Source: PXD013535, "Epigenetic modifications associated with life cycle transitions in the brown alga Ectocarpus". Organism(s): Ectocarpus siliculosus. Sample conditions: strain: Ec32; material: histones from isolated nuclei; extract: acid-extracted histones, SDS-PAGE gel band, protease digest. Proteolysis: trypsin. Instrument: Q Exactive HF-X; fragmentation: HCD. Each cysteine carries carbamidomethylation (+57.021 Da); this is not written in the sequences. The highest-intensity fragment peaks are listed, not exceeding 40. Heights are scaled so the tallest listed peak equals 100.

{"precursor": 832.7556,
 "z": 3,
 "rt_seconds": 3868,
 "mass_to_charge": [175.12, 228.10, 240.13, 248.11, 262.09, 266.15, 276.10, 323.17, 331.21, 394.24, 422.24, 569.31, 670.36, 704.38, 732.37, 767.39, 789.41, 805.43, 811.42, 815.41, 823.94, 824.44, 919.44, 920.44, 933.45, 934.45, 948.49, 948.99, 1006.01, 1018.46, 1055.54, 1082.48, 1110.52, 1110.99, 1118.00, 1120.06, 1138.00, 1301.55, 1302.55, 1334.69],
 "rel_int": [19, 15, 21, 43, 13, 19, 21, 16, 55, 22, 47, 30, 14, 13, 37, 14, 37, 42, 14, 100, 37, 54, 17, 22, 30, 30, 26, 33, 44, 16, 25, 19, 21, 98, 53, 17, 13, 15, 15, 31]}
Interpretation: GTVEVDGMDLILDGQRVPTSHTR (60%)
Measured neutral mass: 2495.245 Da
Explained peaks: y1 at 175.12, b3-H2O at 240.13, y18²⁺ at 1006.01, y19²⁺ at 1055.54, y20²⁺ at 1120.06